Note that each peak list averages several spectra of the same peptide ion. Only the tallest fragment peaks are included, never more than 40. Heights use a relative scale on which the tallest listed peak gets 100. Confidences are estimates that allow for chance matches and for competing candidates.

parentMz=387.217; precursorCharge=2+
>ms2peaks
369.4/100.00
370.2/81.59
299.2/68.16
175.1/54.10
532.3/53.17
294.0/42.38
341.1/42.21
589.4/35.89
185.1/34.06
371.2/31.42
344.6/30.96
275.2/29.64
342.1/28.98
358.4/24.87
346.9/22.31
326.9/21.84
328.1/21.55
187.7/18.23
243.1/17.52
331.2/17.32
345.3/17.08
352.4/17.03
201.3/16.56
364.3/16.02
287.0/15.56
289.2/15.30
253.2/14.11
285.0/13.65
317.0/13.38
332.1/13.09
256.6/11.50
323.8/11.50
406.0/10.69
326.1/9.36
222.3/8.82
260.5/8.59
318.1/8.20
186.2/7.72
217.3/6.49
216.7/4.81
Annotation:
y1 +R	175.1
y6	532.3
y7 +G	589.4
b2 +AL	185.1
b4 +GG	299.2
Leading candidate: ALGGAASAR [0.95]
Modified residues: none | Formula: C31H56N12O11 | Matched intensity: 24% | Order not fixed by the main ion series: A1-L2, A5-A8

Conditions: In terms of species, the sample is from Gallus gallus. Method used for fragmentation: CID. The fragment scans are low resolution (about ±0.5 m/z).